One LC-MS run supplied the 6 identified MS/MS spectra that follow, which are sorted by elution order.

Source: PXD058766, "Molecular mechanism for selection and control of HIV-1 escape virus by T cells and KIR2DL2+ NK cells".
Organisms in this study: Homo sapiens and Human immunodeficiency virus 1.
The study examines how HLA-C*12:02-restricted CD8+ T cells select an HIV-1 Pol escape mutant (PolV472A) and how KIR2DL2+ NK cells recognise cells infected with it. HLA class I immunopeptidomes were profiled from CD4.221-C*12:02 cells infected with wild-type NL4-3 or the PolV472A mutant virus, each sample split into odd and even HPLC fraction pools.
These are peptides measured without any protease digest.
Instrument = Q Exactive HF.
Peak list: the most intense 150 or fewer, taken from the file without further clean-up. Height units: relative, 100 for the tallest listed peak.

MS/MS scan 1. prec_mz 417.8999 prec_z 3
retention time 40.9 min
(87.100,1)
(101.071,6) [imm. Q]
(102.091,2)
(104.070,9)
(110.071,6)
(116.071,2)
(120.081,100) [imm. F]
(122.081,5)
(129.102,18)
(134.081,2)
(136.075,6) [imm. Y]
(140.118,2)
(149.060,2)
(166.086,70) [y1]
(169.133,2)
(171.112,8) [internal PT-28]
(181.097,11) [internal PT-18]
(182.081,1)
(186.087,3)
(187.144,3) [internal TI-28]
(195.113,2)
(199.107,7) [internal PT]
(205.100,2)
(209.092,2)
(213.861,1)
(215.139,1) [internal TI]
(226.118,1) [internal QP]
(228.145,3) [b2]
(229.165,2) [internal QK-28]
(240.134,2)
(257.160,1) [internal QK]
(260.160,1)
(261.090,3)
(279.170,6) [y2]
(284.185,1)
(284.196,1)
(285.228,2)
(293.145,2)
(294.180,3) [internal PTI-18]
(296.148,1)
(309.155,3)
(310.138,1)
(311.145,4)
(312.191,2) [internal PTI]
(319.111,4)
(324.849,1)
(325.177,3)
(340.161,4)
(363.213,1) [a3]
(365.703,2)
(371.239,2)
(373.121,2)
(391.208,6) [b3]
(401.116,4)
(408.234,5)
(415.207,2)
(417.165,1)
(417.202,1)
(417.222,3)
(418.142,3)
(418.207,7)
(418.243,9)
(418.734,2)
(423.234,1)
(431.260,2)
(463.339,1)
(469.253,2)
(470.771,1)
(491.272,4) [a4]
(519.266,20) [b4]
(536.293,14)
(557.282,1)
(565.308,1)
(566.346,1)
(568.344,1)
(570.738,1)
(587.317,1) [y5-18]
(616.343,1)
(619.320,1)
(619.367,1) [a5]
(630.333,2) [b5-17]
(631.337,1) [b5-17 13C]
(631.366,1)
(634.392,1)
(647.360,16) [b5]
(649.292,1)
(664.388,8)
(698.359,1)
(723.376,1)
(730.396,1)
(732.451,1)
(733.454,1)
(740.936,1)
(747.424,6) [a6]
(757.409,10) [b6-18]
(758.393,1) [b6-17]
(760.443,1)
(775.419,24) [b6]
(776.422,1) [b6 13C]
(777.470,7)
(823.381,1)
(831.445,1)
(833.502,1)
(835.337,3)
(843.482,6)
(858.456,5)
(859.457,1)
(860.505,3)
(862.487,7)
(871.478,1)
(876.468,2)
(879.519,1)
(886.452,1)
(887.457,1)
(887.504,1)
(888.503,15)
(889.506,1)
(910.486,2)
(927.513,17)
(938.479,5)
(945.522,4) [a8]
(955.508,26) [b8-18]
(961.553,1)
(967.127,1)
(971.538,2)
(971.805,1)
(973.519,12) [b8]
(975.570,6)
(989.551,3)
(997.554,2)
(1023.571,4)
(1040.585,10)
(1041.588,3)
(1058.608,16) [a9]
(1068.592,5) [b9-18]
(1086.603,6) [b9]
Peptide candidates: {"RAYQKQPTIF": 0.99}
Modifications: none
Explained intensity: 58%
Protein: Small ribosomal subunit protein uS17 (RPS11, P62280)

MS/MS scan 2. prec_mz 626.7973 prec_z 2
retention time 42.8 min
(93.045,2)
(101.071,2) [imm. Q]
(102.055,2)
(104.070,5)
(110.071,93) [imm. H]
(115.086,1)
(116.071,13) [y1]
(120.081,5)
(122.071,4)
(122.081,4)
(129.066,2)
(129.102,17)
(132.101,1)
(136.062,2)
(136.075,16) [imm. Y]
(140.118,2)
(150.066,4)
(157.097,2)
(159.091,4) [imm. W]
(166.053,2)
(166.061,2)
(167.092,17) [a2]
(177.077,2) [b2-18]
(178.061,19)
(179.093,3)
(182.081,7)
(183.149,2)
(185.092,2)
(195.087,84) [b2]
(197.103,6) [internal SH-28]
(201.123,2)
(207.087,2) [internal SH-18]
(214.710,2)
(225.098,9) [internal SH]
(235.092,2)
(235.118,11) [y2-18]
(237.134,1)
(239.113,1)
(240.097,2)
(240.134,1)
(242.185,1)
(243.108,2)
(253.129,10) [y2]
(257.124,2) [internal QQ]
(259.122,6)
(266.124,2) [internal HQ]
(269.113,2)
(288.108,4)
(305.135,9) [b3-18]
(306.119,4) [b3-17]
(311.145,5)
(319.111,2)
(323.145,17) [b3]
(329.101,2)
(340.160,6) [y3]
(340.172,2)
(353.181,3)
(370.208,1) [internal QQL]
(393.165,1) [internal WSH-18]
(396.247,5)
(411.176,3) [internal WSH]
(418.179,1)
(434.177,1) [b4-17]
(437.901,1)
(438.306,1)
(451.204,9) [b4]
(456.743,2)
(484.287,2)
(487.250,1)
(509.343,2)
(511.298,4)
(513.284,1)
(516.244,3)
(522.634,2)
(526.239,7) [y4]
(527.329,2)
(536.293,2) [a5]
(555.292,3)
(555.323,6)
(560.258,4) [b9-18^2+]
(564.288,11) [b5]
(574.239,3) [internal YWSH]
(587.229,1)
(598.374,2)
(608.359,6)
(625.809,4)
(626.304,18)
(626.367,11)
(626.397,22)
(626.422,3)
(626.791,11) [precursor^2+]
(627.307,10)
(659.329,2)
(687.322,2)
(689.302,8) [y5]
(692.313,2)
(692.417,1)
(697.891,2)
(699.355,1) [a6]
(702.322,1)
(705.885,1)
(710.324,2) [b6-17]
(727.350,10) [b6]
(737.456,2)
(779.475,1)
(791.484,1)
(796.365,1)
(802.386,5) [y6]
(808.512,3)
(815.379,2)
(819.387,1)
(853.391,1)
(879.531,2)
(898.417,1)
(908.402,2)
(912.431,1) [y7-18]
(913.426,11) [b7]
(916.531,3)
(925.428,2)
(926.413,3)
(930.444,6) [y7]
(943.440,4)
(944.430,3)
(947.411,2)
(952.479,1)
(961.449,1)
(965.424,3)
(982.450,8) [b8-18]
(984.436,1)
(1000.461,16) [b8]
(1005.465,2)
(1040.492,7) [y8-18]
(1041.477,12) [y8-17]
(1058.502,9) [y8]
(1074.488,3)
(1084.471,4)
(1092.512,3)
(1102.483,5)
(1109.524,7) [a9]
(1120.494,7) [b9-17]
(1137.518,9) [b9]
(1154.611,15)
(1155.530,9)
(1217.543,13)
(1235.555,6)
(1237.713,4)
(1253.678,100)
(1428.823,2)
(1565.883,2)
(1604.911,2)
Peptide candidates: {"GHQQLYWSHP": 0.99}
Modifications: none
Explained intensity: 51%
Protein: Small ribosomal subunit protein uS14 (RPS29, P62273)

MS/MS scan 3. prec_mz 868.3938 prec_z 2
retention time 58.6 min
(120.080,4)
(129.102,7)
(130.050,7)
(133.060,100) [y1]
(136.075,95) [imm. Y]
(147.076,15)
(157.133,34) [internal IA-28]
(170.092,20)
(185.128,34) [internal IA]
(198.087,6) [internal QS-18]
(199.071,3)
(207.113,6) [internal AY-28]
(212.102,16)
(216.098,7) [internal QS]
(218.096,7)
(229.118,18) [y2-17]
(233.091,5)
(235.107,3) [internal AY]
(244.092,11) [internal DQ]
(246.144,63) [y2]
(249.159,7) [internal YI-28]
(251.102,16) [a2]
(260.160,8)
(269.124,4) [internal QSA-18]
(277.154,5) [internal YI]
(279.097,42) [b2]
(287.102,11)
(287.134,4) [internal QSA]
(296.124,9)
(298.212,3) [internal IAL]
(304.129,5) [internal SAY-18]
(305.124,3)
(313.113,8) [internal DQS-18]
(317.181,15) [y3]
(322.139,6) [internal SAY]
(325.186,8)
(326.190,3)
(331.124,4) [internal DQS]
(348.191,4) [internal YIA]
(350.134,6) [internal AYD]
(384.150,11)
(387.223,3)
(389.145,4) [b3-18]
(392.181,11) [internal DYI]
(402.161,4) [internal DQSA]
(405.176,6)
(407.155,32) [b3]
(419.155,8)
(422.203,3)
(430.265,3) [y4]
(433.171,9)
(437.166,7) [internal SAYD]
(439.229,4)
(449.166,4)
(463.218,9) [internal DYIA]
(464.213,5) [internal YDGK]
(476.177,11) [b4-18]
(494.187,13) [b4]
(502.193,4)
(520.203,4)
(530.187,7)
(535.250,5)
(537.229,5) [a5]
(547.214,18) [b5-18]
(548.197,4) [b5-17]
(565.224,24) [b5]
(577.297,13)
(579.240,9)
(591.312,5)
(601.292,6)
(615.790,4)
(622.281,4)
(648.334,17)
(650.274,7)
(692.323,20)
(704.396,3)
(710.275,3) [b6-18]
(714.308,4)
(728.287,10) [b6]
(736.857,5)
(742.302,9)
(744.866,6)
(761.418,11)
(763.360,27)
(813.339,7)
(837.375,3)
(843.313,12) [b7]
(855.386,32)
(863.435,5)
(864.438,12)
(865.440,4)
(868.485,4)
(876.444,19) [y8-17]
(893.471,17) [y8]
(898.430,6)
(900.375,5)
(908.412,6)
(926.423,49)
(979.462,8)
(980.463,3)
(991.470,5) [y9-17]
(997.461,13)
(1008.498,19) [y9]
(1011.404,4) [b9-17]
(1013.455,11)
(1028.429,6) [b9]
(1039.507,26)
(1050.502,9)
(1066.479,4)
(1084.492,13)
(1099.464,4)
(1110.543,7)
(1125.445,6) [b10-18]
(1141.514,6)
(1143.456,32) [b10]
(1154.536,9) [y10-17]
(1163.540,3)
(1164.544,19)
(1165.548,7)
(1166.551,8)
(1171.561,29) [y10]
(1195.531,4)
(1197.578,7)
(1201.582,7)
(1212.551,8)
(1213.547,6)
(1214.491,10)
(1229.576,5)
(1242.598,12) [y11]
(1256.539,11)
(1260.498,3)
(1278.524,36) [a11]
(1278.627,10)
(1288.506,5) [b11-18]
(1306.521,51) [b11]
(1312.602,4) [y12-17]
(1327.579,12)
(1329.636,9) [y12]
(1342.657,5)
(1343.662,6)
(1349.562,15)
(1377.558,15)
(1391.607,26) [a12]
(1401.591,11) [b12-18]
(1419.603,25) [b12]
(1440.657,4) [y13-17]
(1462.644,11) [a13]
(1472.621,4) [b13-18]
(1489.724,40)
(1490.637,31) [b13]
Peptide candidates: {"YDQSAYDGKDYIALN": 0.99}
Modifications: none
Explained intensity: 57%
Protein: HLA class I histocompatibility antigen, C alpha chain (HLA-C, P10321)

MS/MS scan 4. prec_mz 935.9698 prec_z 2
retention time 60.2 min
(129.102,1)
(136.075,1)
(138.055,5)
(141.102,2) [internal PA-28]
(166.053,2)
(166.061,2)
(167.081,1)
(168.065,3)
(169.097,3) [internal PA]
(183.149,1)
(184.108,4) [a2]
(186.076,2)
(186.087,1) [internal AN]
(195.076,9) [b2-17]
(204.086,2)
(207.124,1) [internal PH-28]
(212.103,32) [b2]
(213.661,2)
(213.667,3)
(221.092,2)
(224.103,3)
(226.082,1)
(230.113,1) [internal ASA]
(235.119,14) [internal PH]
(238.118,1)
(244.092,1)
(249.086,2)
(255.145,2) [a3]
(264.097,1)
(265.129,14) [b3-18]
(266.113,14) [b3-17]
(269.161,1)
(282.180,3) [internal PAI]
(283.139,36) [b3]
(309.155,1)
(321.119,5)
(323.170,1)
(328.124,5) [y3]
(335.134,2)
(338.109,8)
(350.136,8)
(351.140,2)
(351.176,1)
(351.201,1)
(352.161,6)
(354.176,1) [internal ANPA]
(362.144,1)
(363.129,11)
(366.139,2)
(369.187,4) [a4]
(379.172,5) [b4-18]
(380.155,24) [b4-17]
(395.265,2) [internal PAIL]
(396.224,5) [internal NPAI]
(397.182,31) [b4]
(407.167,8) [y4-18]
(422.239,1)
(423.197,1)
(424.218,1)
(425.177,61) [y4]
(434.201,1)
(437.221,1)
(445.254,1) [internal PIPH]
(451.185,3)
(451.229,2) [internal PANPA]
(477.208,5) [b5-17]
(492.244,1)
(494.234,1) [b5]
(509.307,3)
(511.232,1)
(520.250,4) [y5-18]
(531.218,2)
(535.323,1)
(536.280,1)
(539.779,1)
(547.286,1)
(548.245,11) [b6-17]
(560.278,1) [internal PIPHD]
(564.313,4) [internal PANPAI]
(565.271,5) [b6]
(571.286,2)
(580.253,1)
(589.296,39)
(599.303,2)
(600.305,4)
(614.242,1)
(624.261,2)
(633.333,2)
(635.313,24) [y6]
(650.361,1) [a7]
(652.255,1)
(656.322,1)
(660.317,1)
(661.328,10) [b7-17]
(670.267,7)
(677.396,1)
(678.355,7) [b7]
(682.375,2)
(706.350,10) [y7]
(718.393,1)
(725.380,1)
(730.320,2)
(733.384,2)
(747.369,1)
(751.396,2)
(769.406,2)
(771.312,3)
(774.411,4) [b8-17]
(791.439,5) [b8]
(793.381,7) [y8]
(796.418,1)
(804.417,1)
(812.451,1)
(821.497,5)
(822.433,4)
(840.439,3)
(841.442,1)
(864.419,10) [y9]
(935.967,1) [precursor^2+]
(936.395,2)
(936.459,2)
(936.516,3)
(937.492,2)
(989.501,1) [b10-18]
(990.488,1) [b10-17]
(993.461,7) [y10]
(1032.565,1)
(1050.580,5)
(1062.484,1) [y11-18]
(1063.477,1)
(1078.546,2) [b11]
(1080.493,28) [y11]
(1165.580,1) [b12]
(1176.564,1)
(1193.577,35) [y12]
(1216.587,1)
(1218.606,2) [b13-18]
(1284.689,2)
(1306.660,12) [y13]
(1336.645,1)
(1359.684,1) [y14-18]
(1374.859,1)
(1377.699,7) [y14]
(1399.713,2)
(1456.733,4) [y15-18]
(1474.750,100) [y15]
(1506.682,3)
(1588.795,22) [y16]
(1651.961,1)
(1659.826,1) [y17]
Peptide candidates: {"NPANPAILSEASAPIPHDG": 0.99}
Modifications: none
Explained intensity: 73%
Protein: Syntenin-1 (SDCBP, O00560)

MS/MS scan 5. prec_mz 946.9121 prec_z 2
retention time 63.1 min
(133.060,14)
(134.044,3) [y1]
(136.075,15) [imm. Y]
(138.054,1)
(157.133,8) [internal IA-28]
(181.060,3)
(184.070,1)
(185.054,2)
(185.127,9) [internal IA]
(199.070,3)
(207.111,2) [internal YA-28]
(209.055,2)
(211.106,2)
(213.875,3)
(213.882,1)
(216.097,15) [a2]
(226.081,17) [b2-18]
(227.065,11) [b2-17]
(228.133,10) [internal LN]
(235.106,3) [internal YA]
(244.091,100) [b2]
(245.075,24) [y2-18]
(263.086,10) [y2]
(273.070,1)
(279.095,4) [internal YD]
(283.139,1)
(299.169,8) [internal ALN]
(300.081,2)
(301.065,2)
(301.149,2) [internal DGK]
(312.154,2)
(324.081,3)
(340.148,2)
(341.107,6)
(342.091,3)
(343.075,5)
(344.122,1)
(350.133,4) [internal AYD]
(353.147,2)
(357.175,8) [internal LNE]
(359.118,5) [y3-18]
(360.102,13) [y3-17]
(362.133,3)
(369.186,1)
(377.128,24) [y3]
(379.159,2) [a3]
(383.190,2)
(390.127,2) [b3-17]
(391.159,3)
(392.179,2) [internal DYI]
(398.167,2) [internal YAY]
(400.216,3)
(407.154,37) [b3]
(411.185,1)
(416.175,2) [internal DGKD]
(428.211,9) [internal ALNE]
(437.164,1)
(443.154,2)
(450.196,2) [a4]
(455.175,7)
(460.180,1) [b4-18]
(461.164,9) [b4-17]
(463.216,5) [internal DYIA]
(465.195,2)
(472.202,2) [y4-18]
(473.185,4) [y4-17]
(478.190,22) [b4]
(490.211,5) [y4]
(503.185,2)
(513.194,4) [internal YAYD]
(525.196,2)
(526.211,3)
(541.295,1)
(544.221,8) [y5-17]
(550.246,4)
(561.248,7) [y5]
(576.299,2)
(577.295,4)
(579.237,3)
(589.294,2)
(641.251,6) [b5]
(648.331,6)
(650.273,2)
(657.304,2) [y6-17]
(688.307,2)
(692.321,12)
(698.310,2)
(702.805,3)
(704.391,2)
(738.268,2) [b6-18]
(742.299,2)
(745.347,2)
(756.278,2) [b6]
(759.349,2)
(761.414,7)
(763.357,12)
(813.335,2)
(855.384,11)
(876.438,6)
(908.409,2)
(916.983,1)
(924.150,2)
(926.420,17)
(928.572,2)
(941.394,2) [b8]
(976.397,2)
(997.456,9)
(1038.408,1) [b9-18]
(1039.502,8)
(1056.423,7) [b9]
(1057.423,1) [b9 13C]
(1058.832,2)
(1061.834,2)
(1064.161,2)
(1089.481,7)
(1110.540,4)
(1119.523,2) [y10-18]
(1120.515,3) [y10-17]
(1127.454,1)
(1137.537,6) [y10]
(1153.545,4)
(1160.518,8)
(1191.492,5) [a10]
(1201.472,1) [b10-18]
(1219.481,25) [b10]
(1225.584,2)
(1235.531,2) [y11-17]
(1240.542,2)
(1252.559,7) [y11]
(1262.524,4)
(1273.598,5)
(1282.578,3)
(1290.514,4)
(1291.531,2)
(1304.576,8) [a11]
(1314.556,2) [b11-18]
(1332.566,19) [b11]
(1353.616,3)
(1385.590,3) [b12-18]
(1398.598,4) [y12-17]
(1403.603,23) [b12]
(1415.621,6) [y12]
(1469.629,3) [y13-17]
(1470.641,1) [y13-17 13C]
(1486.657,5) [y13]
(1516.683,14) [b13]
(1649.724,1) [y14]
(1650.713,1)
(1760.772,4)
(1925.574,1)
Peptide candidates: {"DQYAYDGKDYIALNED": 0.99}
Modifications: none
Explained intensity: 67%
Protein: HLA class I histocompatibility antigen, B alpha chain (HLA-B, P01889)

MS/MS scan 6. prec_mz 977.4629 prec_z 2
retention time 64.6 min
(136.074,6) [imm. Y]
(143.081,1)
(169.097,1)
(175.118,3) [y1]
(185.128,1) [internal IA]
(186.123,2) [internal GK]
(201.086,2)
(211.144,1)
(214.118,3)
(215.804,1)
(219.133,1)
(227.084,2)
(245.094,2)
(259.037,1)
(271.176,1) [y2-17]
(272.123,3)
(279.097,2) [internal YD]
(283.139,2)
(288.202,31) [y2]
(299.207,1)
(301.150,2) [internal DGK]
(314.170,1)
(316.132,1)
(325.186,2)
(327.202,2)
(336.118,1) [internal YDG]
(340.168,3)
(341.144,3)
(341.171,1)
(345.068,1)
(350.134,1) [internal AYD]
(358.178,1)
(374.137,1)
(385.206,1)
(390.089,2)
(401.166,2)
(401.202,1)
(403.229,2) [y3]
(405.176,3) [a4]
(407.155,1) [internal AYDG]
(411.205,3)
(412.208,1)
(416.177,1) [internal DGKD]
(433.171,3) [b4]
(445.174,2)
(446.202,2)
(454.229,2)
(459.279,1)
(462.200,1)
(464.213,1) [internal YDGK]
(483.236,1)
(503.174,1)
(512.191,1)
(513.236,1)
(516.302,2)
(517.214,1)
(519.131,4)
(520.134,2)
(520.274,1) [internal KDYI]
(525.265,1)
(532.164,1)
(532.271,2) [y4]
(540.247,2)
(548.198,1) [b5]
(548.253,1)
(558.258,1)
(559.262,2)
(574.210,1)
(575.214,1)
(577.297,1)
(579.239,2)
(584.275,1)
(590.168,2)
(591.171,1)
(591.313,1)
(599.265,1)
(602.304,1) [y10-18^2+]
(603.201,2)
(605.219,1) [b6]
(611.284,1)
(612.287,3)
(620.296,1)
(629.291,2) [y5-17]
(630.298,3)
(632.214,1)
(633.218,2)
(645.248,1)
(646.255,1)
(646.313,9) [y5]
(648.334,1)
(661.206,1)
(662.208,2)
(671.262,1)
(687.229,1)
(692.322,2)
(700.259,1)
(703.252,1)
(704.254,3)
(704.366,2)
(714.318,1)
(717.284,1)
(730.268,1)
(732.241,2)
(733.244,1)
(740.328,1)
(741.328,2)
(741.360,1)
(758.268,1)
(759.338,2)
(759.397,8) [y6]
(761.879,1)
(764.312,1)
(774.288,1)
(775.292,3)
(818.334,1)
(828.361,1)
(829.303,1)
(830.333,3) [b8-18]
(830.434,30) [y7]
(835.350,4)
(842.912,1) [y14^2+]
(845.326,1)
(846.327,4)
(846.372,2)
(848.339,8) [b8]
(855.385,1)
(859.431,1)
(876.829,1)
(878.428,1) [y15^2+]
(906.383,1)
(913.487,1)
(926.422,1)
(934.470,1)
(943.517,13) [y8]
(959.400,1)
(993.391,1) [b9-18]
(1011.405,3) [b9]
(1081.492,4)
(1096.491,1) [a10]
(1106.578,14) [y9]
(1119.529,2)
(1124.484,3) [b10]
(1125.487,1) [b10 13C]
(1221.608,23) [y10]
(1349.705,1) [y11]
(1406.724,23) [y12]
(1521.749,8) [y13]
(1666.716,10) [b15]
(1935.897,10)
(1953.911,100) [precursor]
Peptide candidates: {"(-17.03)-QSAYDGKDYIALNEDLR": 0.99}
Modifications: cyclisation to pyroglutamate on the N-terminus
Explained intensity: 67%
Protein: HLA class I histocompatibility antigen, C alpha chain (HLA-C, P10321)